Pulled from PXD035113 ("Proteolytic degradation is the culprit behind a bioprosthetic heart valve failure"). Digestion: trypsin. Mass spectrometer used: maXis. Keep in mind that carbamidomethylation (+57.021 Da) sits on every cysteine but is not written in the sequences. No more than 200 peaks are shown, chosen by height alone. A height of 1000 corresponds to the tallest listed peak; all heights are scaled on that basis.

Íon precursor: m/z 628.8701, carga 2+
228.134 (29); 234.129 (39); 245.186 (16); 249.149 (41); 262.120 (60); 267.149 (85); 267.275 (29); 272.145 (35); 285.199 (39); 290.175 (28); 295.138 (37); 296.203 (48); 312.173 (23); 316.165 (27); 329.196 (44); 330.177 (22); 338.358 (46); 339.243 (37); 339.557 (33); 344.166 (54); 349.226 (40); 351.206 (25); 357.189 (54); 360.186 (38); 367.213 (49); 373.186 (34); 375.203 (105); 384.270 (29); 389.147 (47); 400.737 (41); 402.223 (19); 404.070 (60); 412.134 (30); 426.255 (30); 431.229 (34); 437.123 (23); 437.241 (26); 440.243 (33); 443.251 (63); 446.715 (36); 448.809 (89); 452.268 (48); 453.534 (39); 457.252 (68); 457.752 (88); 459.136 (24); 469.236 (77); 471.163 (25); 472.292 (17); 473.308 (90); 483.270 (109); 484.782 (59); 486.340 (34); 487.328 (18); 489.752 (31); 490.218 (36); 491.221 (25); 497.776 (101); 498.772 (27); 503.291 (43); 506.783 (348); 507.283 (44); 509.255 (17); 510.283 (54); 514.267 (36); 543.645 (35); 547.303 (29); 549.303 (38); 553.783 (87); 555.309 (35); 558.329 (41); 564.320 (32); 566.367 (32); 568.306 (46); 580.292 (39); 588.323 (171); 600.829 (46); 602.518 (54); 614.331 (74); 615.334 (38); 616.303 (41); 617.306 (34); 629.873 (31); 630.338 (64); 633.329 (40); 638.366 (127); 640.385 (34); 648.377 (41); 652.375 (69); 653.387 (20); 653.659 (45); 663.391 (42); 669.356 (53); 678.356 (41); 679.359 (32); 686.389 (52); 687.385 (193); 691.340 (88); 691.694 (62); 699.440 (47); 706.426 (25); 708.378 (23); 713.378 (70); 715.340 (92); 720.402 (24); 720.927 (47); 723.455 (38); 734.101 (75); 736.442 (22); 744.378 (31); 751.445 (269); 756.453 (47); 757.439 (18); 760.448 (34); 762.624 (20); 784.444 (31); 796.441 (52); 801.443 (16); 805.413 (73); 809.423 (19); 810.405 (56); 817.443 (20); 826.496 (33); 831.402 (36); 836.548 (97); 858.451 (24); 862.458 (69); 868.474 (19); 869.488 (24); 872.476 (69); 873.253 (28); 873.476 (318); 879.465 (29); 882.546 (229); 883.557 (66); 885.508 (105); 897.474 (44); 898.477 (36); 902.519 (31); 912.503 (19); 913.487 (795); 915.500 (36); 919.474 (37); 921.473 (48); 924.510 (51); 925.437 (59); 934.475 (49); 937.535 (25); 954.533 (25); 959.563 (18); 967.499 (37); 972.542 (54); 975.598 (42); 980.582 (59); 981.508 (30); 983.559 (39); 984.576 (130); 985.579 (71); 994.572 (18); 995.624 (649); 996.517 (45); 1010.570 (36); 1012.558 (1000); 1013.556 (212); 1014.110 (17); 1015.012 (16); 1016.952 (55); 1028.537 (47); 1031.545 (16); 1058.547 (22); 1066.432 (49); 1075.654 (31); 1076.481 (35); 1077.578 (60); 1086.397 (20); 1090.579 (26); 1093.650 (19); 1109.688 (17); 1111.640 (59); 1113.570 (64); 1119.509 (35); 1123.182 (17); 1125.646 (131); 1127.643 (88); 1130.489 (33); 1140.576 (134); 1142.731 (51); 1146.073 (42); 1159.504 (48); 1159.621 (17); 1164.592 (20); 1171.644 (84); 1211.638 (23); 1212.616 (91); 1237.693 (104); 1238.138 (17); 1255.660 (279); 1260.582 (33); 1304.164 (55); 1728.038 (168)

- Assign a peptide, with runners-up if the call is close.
  NFLGRPVEVLL - 99%

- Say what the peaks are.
  245.19 (y2 +LL) | 882.55 (y8) | 995.62 (y9 +L) | 262.12 (b2 +NF) | 375.20 (b3 +L) | 588.32 (b5 +GR) | 784.44 (b7 +PV) | 913.49 (b8 +E) | 457.25 (b8^2+) | 1012.56 (b9 +V) | 506.78 (b9^2+) | 1125.65 (b10 +L) | 357.19 (b3-H2O) | 497.78 (b9-H2O^2+) | 756.45 (a7) | 507.28 (b9^2+ 13C) | 883.56 (y8 13C) | 1013.56 (b9 13C)